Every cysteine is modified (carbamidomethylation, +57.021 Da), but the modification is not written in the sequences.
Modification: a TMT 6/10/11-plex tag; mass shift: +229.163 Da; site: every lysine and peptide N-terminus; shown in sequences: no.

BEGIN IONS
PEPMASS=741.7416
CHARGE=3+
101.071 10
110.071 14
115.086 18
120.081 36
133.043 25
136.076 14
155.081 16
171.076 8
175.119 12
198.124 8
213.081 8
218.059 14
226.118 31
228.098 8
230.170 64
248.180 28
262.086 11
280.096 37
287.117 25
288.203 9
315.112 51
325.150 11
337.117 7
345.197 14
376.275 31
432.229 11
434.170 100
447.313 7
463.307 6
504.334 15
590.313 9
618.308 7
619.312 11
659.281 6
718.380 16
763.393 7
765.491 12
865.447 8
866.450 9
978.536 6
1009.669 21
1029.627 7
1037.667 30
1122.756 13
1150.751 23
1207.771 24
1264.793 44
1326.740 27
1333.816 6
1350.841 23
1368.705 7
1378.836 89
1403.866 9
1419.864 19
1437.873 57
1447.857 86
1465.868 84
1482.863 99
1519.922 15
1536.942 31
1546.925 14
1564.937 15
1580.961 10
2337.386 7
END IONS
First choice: LRPLLSQLGGNSVPQPGCT - 99%
Modified residues: only the fixed ones
Calculated mass: 2222.2044 Da
Mass error: -0.7 ppm
Species: Homo sapiens
Measured neutral mass: 2222.203 Da
Ions assigned: 280.096 (y2 +CT), 337.117 (y3 +G), 434.170 (y4 +P), 659.281 (y6 +PQ), 1037.667 (b7), 1150.751 (b8 +L), 1207.771 (b9 +G), 1264.793 (b10 +G), 1378.836 (b11 +N), 1465.868 (b12 +S), 1564.937 (b13 +V), 262.086 (y2-H2O), 1447.857 (b12-H2O), 1546.925 (b13-H2O), 1009.669 (a7), 1122.756 (a8), 1350.841 (a11), 1437.873 (a12), 1536.942 (a13), 315.112 (int PGC), 101.071 (Q immonium), 133.043 (C(cam) immonium), 230.170 (intact tag)

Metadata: Origin (species): Homo sapiens. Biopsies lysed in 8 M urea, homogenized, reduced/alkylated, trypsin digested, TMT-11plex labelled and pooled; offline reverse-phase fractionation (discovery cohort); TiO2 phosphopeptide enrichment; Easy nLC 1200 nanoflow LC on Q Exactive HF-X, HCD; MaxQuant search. Protein cleavage by trypsin. Mass spectrometer used: Q Exactive HF-X. Fragments with a clear isotope pattern were recalculated as singly charged ions.